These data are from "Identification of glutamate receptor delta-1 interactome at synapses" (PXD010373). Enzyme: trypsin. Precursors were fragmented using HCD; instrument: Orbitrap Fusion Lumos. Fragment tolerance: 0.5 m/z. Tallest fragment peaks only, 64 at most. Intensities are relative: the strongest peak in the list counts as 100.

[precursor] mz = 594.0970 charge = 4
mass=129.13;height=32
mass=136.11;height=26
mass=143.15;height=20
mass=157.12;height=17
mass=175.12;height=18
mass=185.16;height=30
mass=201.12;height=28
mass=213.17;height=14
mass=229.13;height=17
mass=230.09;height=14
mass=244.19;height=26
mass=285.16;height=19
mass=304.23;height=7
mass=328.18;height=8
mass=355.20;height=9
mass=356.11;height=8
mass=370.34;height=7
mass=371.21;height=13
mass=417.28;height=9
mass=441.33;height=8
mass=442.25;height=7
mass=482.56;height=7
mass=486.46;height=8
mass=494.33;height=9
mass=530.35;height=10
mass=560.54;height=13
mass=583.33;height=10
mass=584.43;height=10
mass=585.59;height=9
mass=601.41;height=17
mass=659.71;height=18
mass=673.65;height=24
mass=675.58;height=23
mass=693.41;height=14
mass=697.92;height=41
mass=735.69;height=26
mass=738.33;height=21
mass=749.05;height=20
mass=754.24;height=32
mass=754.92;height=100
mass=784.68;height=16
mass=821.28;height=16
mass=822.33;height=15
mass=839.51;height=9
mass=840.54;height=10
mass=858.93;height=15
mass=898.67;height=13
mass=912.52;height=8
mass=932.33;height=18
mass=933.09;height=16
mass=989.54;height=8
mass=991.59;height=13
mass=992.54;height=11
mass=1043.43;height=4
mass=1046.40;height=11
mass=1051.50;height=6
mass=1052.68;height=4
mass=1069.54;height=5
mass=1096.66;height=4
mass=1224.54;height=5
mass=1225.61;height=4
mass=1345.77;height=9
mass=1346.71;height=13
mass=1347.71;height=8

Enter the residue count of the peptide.
Peptide length = 20 residues.

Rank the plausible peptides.
IGLNLFNKKPEKGIQYLIER (confidence 0.99)

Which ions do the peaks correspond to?
y1	175.12
y2	304.23
y3	417.28
y4	530.35
y5	693.41
y6	821.28
y8	991.59
y9^2	560.54
y11	1345.77
y11^2	673.65
y14^2	858.93
y15^2	932.33
y16^3	659.71
y19^3	754.24
y1-H2O	157.12
b5-NH3	494.33
a2	143.15
imm. Y	136.11

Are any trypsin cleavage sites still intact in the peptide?
After K8 and K12; 2 in total.

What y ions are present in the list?
y1, y2, y3, y4, y5, y6, y8, y9, y11, y14, y15, y16 and y19.

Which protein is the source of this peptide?
IQ motif and SEC7 domain-containing protein 1 (Iqsec1, Q8R0S2), residues 528 to 547; the same sequence is also encoded elsewhere (other genes: 1).

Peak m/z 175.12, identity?
The identity of the m/z 175.12 peak is y1: the last residue (R), charge 1+.